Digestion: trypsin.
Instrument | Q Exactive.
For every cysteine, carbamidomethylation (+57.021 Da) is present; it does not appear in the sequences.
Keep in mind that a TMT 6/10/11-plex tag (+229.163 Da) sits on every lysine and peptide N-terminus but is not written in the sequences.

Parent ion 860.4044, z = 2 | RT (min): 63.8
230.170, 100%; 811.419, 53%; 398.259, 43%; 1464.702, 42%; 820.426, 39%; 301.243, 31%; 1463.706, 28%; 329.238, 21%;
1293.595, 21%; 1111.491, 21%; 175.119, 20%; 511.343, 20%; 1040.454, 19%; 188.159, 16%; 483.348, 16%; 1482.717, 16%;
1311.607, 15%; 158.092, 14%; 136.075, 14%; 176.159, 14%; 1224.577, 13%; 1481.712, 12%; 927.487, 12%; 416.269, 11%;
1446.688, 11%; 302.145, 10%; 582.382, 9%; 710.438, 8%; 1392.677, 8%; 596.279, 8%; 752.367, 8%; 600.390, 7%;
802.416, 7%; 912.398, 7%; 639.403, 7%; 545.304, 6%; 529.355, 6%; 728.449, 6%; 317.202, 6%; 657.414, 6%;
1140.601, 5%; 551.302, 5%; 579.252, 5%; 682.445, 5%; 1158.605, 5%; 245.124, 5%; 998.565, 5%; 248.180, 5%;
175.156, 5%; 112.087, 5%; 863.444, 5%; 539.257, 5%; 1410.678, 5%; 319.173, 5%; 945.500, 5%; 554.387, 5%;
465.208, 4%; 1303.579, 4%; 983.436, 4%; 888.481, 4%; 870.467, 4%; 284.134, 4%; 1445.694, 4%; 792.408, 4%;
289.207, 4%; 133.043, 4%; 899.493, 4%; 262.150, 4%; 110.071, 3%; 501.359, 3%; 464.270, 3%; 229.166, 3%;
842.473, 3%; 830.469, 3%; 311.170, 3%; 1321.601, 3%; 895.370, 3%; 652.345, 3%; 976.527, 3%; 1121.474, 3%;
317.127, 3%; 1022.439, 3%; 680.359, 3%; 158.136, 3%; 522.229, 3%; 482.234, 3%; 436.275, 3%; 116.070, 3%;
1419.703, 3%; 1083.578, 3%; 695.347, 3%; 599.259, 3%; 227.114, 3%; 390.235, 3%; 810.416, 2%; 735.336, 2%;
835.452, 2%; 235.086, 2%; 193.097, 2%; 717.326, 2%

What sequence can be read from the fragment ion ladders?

A precursor at m/z 860.4044 with charge 2+ means a neutral mass of 1718.794 Da.

We read the y series from the C-terminus, starting from water plus a proton (19.018):
y1 175.119: +156.101 = R
y2 262.150: +87.031 = S
y3 319.173: +57.023 = G
y4 482.234: +163.061 = Y
y5 539.257: +57.023 = G
y6 596.279: +57.022 = G
y7 695.347: +99.068 = V
y8 752.367: +57.020 = G
y9 912.398: +160.031 = C(+57.02)
y10 983.436: +71.038 = A
y11 1040.454: +57.018 = G
y12 1111.491: +71.037 = A
y13 1224.577: +113.086 = L/I
Gap between the last y ion and the whole peptide (MH+): 495.22 = a stretch that the mass alone does not identify

The b-ion series, read from the N-terminus, with a start of 1.007 (one proton):
b1 329.238: +328.231 = V with the terminal +229.16
b? 680.359: +351.121 = a stretch that the mass alone does not identify

From b 329.238, y 1224.577 and the neutral mass: 166.99 = S(+79.97)

Record: peptide VS(+79.97)LAGACGVGGYGSR, matched; mass 1718.801 Da, calculated. The masses do not tell L from I, so that choice is not read from the ladders.

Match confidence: secure
Identified fragments:
mz,ion
112.087,imm. R-NH3
133.043,imm. C(cam)
136.075,imm. Y
158.092,y(1)-NH3
175.119,y(1)
230.170,intact tag
245.124,y(2)-NH3
262.150,y(2)
301.243,a(1)
302.145,y(3)-NH3
317.127,int(CGV)
319.173,y(3)
329.238,b(1)
398.259,b(2)-H3PO4
465.208,y(4)-NH3
482.234,y(4)
511.343,b(3)-H3PO4
522.229,y(5)-NH3
539.257,y(5)
579.252,y(6)-NH3
582.382,b(4)-H3PO4
596.279,y(6)
639.403,b(5)-H3PO4
680.359,b(4)
695.347,y(7)
710.438,b(6)-H3PO4
735.336,y(8)-NH3
752.367,y(8)
811.419,parent-H3PO4^2
870.467,b(7)-H3PO4
895.370,y(9)-NH3
912.398,y(9)
927.487,b(8)-H3PO4
983.436,y(10)
1022.439,y(11)-H2O
1040.454,y(11)
1083.578,b(10)-H3PO4
1111.491,y(12)
1140.601,b(11)-H3PO4
1224.577,y(13)
1293.595,y(14)-H3PO4